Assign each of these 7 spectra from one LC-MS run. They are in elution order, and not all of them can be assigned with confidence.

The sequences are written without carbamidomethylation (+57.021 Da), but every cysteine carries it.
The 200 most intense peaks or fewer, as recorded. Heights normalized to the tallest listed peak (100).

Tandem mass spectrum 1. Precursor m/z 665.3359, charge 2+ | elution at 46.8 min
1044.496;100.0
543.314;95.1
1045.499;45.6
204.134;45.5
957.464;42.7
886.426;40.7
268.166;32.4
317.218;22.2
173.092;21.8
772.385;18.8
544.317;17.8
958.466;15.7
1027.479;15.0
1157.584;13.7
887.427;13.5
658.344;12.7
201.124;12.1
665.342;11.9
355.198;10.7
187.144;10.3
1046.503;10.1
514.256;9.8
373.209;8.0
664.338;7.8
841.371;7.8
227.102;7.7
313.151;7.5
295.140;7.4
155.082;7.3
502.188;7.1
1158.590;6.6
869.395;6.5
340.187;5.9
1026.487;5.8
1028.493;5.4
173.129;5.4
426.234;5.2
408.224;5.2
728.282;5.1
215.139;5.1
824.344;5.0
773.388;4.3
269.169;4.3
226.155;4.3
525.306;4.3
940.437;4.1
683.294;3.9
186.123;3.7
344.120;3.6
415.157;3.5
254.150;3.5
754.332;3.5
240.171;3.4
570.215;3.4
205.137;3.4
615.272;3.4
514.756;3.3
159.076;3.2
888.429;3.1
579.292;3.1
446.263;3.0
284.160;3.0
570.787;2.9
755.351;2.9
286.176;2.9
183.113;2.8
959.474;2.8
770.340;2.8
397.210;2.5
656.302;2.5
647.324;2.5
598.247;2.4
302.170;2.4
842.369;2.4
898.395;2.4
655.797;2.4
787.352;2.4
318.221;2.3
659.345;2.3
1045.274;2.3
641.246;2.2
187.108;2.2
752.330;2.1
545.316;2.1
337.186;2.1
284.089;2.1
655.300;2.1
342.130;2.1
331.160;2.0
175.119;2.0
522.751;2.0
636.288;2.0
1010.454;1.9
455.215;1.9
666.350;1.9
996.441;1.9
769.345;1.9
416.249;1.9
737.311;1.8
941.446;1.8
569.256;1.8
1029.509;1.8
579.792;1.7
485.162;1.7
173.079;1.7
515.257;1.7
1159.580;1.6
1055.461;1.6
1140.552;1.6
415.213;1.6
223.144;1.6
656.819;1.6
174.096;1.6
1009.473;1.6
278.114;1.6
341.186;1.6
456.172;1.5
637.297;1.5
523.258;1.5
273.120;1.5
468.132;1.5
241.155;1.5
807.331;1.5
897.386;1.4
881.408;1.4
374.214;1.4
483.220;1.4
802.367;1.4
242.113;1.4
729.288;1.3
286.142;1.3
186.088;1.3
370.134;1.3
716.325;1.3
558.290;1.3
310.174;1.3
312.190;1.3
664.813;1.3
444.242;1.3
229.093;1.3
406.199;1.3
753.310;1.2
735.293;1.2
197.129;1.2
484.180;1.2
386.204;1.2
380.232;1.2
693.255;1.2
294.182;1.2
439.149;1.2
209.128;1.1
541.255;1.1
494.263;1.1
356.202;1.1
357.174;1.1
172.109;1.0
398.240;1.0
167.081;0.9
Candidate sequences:
- ATISANNDPEIGK, 99%
Bonds covered: 10 of 12
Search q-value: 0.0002
Taxon: Aquifex aeolicus
Annotation:
155.082 → b2-H2O
159.076 → internal-SA
173.092 → b2
173.129 → internal-IS-CO
174.096 → b2 isotope
183.113 → internal-IS-H2O
186.088 → internal-AN
186.123 → y2-H2O
187.108 → y2-NH3
187.144 → internal-TI-CO
197.129 → internal-TI-H2O
201.124 → internal-IS
204.134 → y2
205.137 → y2 isotope
215.139 → internal-TI
227.102 → internal-PE
229.093 → internal-NN
268.166 → b3-H2O
269.169 → b3-H2O isotope
273.120 → internal-SAN
284.160 → internal-TIS-H2O
286.176 → b3
302.170 → internal-TIS
317.218 → y3
318.221 → y3 isotope
340.187 → internal-PEI
342.130 → internal-DPE
344.120 → internal-NND
355.198 → b4-H2O
356.202 → b4-H2O isotope
373.209 → b4
374.214 → b4 isotope
386.204 → internal-ISAN
397.210 → internal-PEIG
415.157 → internal-ANND
416.249 → a5
426.234 → b5-H2O
444.242 → b5
446.263 → y4
455.215 → internal-DPEI
456.172 → internal-NDPE
522.751 → y10++
523.258 → y10++ isotope
525.306 → y5-H2O
543.314 → y5
544.317 → y5 isotope
545.316 → y5 2nd isotope
558.290 → b6
579.292 → y11++
579.792 → y11++ isotope
655.300 → b7-NH3
656.819 → precursor-NH3++
658.344 → y6
659.345 → y6 isotope
755.351 → y7-NH3
769.345 → b8-H2O
772.385 → y7
773.388 → y7 isotope
787.352 → b8
869.395 → y8-NH3
886.426 → y8
887.427 → y8 isotope
888.429 → y8 2nd isotope
940.437 → y9-NH3
941.446 → y9-NH3 isotope
957.464 → y9
958.466 → y9 isotope
959.474 → y9 2nd isotope
1026.487 → y10-H2O
1027.479 → y10-NH3
1044.496 → y10
1045.499 → y10 isotope
1046.503 → y10 2nd isotope
1140.552 → y11-NH3
1157.584 → y11
1158.590 → y11 isotope

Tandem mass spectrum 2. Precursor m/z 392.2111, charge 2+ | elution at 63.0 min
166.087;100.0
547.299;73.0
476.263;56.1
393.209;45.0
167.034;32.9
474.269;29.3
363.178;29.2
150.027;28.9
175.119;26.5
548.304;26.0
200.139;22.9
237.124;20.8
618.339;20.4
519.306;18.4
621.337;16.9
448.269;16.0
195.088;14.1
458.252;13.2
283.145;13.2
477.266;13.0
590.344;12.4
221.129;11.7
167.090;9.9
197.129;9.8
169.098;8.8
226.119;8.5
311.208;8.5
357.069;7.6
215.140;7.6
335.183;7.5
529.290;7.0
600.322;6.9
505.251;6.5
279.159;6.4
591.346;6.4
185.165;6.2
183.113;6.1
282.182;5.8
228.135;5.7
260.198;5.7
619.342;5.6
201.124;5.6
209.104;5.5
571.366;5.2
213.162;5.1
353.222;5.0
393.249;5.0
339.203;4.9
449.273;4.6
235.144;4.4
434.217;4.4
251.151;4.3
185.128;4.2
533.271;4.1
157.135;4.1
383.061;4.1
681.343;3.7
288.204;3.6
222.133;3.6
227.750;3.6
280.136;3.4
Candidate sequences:
- HGPAIAAF, 98%
Bonds covered: 5 of 7
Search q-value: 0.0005
Taxon: Aquifex aeolicus
Annotation:
157.135 → internal-AI-CO
166.087 → y1
167.090 → y1 isotope
169.098 → internal-PA
185.128 → internal-AI
195.088 → b2
226.119 → internal-GPA
237.124 → y2
282.182 → internal-PAI
335.183 → a4
339.203 → internal-GPAI
353.222 → internal-PAIA
363.178 → b4
448.269 → a5
449.273 → a5 isotope
458.252 → b5-H2O
476.263 → b5
477.266 → b5 isotope
519.306 → a6
529.290 → b6-H2O
547.299 → b6
548.304 → b6 isotope
590.344 → a7
591.346 → a7 isotope
600.322 → b7-H2O
618.339 → b7
619.342 → b7 isotope

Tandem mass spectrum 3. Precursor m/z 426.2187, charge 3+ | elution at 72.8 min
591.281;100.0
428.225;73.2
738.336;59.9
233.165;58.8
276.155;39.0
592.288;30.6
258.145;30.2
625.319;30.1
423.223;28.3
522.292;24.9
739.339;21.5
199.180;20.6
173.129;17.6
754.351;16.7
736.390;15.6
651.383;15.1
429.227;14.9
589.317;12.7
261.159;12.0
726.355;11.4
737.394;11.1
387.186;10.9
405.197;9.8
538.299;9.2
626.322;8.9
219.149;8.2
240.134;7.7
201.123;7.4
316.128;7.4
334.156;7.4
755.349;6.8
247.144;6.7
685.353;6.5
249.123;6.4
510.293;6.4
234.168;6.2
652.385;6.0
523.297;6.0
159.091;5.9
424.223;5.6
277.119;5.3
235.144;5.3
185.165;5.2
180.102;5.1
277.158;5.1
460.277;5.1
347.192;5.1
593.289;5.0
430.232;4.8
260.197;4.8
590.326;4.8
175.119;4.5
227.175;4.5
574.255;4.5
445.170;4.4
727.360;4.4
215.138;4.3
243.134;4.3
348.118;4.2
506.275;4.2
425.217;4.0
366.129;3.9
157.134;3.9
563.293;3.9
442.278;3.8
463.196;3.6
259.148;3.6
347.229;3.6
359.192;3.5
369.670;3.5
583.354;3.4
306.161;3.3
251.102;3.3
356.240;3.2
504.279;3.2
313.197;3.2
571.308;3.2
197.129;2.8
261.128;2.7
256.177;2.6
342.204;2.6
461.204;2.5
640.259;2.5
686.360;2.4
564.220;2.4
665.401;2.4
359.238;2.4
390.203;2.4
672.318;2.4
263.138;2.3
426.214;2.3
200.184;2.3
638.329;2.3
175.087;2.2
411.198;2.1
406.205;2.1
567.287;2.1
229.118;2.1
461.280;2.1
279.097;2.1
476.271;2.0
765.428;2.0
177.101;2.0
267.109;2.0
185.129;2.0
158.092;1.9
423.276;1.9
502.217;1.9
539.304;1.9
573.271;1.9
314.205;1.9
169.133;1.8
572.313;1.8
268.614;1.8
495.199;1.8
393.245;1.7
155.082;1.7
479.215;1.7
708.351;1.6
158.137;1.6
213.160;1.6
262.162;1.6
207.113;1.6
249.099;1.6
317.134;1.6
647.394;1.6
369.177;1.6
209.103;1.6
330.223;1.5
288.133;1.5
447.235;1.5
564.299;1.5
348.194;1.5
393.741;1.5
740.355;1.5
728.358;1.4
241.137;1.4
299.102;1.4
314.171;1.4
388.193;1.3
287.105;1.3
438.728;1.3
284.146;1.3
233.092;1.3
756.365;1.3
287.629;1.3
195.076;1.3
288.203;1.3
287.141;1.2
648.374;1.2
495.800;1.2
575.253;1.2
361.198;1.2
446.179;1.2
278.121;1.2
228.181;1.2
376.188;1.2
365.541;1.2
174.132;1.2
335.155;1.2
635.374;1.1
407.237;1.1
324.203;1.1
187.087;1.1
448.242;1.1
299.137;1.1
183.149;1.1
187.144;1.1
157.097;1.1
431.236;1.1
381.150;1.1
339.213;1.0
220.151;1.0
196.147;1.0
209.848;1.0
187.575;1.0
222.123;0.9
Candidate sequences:
- RVGDYYVFEK as its M+1 isotope, 99%
Bonds covered: 7 of 9
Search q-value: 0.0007
Taxon: Aquifex aeolicus
Annotation:
228.181 → a2
256.177 → b2
258.145 → y2-H2O
259.148 → y2-H2O isotope
276.155 → y2
277.158 → y2 isotope
287.141 → b5-H2O++
313.197 → b3
376.188 → internal-VFE
411.198 → b4-NH3
423.223 → y3
424.223 → y3 isotope
428.225 → b4
429.227 → b4 isotope
430.232 → b4 2nd isotope
431.236 → b4 3rd isotope
504.279 → y4-H2O
522.292 → y4
523.297 → y4 isotope
573.271 → internal-YYVF
685.353 → y5
686.360 → y5 isotope
726.355 → a6
727.360 → a6 isotope
728.358 → a6 2nd isotope
754.351 → b6
755.349 → b6 isotope

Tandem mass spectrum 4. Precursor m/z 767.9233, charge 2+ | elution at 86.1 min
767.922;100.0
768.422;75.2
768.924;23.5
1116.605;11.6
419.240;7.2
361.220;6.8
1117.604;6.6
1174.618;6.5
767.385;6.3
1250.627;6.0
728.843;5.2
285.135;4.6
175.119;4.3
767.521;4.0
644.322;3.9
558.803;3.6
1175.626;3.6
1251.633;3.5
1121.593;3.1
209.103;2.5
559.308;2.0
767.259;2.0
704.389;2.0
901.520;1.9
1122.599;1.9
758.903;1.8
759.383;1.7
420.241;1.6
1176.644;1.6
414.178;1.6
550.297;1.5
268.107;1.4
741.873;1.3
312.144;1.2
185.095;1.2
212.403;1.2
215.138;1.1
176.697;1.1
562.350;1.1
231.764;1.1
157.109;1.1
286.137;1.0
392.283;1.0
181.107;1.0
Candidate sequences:
- VYRPPIIYGDVSR, 65%
- something unlisted, 35%
Annotation:
157.109 → y1-H2O
175.119 → y1
361.220 → y3
419.240 → b3
420.241 → b3 isotope
550.297 → y10-NH3++
558.803 → y10++
559.308 → y10++ isotope
767.922 → precursor++
768.422 → precursor++ isotope
768.924 → precursor++ 2nd isotope
1116.605 → y10
1117.604 → y10 isotope
1174.618 → b10
1175.626 → b10 isotope

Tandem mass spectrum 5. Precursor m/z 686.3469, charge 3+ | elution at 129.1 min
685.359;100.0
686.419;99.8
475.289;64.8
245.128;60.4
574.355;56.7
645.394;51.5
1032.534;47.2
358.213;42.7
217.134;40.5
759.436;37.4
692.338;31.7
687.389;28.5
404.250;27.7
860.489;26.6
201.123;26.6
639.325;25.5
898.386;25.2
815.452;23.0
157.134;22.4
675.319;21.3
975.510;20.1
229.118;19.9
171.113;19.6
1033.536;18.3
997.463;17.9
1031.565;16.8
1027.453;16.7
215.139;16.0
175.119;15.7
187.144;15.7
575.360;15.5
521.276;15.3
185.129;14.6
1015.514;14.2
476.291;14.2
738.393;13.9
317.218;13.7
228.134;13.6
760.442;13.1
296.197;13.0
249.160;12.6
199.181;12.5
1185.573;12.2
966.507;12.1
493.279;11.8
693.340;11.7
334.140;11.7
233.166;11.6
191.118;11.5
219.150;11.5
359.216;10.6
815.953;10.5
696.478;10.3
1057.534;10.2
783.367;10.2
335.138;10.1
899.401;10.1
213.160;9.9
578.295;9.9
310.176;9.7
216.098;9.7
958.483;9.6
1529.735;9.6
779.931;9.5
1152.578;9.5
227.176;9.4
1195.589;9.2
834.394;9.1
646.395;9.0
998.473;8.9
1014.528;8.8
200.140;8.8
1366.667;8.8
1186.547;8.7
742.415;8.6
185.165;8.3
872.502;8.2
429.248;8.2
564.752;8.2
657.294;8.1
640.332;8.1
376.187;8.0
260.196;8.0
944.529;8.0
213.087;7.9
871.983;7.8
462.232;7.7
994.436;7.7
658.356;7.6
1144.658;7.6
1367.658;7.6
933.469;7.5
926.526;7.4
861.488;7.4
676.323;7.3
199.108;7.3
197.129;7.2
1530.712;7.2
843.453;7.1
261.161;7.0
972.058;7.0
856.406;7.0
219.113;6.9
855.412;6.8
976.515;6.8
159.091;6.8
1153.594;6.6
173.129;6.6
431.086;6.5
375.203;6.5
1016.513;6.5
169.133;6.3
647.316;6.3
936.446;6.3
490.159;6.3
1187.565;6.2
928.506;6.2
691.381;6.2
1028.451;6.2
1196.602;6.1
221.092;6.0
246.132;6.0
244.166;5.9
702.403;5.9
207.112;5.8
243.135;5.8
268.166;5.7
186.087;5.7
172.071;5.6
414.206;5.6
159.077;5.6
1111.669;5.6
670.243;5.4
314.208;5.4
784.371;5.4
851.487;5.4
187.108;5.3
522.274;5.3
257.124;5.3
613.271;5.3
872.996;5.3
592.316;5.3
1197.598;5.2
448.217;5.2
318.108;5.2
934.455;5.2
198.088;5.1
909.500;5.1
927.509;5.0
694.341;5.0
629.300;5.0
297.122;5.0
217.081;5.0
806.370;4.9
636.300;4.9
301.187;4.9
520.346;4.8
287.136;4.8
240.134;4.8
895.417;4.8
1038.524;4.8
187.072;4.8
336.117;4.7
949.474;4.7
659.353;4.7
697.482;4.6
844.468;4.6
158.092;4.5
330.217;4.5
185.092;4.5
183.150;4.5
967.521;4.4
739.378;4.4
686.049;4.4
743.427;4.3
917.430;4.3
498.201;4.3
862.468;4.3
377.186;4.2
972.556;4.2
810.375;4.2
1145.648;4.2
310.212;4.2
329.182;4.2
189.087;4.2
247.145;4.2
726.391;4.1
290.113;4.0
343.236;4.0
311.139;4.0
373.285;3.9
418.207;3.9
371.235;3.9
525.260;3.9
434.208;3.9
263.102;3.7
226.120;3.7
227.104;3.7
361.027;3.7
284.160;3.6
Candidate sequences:
- AVPFIYGNYGDTNAVASGLK, 99%
Bonds covered: 15 of 19
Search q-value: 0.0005
Taxon: Aquifex aeolicus
Annotation:
171.113 → b2
198.088 → internal-ASG-H2O
216.098 → internal-ASG
260.196 → y2
268.166 → b3
287.136 → internal-TNA
317.218 → y3
329.182 → internal-AVAS
335.138 → internal-YGN
336.117 → internal-YGD
358.213 → internal-PFI
359.216 → internal-PFI isotope
404.250 → y4
448.217 → internal-IYGN
475.289 → y5
476.291 → y5 isotope
498.201 → internal-YGNY
521.276 → internal-PFIY
522.274 → internal-PFIY isotope
574.355 → y6
575.360 → y6 isotope
578.295 → internal-PFIYG
645.394 → y7
646.395 → y7 isotope
675.319 → y14-NH3++
691.381 → b6
692.338 → internal-PFIYGN
693.340 → internal-PFIYGN isotope
694.341 → internal-PFIYGN 2nd isotope
742.415 → y8-NH3
759.436 → y8
760.442 → y8 isotope
843.453 → y9-NH3
860.489 → y9
861.488 → y9 isotope
958.483 → y10-NH3
975.510 → y10
976.515 → y10 isotope
1014.528 → y11-H2O
1015.514 → y11-NH3
1016.513 → y11-NH3 isotope
1032.534 → y11
1033.536 → y11 isotope
1195.589 → y12
1196.602 → y12 isotope
1197.598 → y12 2nd isotope
1366.667 → y14
1529.735 → y15

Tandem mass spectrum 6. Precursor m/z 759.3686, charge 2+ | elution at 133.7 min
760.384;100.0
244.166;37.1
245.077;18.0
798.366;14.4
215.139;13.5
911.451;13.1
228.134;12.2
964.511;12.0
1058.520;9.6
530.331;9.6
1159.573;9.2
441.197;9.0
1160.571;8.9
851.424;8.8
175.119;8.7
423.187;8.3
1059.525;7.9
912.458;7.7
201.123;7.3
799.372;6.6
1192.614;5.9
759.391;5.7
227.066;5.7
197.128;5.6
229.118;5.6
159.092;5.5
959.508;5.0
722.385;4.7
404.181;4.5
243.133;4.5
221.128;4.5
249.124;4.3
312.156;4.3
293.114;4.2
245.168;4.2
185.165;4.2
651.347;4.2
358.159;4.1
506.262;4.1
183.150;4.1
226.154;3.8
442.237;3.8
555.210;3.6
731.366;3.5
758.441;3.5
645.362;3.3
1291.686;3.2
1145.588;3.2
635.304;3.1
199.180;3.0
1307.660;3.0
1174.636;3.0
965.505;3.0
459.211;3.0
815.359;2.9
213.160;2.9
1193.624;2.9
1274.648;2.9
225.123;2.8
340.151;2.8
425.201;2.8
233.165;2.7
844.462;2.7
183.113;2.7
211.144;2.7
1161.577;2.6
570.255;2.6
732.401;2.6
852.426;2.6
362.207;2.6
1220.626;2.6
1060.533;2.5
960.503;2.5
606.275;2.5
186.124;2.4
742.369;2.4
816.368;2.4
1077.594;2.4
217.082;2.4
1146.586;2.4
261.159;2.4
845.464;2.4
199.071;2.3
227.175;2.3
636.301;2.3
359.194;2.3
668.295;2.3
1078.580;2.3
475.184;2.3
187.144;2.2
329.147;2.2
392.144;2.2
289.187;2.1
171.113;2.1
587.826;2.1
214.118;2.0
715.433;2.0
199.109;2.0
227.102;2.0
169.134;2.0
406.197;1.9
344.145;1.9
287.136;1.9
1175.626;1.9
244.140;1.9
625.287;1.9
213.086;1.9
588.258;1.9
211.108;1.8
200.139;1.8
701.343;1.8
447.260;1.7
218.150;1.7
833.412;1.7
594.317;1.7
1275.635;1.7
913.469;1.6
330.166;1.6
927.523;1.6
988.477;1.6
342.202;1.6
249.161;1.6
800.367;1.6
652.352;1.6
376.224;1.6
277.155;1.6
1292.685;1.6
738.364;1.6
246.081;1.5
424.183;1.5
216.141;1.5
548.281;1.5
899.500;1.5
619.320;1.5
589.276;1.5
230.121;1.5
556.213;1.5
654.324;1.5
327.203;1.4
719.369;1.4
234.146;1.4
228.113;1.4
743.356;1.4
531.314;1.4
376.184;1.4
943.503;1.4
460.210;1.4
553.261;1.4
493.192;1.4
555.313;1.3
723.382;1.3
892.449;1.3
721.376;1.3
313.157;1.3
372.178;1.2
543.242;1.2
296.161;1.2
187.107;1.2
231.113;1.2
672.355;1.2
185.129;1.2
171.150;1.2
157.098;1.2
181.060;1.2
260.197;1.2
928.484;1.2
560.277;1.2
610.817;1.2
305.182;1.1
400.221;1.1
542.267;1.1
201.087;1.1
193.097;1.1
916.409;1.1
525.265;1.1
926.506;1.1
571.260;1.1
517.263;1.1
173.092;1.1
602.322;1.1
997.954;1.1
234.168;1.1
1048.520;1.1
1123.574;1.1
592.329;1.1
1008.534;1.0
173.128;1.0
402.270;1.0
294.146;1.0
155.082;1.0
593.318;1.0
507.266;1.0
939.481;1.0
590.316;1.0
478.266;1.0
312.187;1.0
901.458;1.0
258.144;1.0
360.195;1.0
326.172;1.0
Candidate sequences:
- EDITFIYEFDPK as its M+1 isotope, 99%
Bonds covered: 9 of 11
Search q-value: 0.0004
Taxon: Aquifex aeolicus
Annotation:
217.082 → a2
226.154 → y2-H2O
227.066 → b2-H2O
244.166 → y2
245.077 → b2
245.168 → y2 isotope
246.081 → b2 isotope
330.166 → a3
340.151 → b3-H2O
358.159 → b3
359.194 → y3
360.195 → y3 isotope
362.207 → internal-ITF
392.144 → internal-EFD
406.197 → internal-IYE
441.197 → b4-H2O
459.211 → b4
460.210 → b4 isotope
506.262 → y4
507.266 → y4 isotope
555.210 → internal-YEFD
556.213 → internal-YEFD isotope
606.275 → b5
635.304 → y5
701.343 → b6-H2O
719.369 → b6
798.366 → y6
799.372 → y6 isotope
911.451 → y7
912.458 → y7 isotope
913.469 → y7 2nd isotope
1058.520 → y8
1059.525 → y8 isotope
1060.533 → y8 2nd isotope
1159.573 → y9
1160.571 → y9 isotope
1161.577 → y9 2nd isotope

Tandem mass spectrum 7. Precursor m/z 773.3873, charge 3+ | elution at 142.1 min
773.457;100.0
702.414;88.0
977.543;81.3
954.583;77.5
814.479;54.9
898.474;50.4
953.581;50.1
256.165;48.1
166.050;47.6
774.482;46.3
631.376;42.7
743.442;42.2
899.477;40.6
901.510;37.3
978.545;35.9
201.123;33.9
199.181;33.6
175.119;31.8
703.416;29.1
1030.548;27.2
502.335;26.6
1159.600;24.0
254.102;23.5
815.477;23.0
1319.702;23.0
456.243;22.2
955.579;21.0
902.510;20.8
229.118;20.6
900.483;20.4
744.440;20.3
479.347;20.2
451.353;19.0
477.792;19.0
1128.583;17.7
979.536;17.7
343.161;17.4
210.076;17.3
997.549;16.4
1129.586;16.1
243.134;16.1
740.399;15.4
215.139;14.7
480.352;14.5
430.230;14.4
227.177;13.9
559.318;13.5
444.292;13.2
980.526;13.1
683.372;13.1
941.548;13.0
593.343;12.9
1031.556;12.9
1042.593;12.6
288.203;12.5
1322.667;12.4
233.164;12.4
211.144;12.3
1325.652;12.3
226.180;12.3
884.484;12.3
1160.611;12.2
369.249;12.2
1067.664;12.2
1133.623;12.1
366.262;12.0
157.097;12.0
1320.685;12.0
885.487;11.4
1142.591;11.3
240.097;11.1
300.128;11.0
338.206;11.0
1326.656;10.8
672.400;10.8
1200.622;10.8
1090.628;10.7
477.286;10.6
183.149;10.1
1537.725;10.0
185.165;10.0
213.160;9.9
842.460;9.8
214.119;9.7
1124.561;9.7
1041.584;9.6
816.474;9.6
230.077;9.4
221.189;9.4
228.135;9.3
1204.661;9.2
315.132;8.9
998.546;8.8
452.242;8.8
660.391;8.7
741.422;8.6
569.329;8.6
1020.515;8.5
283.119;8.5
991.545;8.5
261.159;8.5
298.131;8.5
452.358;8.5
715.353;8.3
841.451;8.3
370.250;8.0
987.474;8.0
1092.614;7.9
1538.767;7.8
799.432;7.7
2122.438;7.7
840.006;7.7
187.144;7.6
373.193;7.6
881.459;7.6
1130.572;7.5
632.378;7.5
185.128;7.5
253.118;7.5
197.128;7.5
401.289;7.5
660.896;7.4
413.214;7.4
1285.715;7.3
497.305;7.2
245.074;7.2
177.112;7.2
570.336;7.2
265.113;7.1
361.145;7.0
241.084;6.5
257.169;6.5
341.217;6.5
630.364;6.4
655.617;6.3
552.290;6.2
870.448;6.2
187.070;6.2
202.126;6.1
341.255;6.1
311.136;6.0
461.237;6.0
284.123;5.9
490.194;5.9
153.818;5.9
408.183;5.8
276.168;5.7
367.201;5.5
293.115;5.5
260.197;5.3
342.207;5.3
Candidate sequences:
- DIAGTELATNMAMVGTFFGITR as its M+2 isotope, 85%
- something unlisted, 15%
Bonds covered: 9 of 21
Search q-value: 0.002
Taxon: Aquifex aeolicus
Annotation:
175.119 → y1
201.123 → a2
202.126 → a2 isotope
229.118 → b2
276.168 → y2
593.343 → y5
740.399 → y6
841.451 → y7
842.460 → y7 isotope
881.459 → y8-NH3
898.474 → y8
899.477 → y8 isotope
900.483 → y8 2nd isotope
980.526 → y9-NH3
997.549 → y9
998.546 → y9 isotope
1128.583 → y10
1129.586 → y10 isotope

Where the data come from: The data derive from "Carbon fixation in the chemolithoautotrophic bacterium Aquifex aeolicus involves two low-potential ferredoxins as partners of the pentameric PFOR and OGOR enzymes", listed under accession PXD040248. The sample originates from Aquifex aeolicus. Conditions of this sample: strain: VF5; material: cells; medium: SME mineral medium with thiosulfate under H2/CO2; time: late exponential phase; extract: total protein extract (5% SDS), S-Trap digestion. Protein cleavage by trypsin. Fragmentation was carried out by HCD, with Q Exactive as the instrument.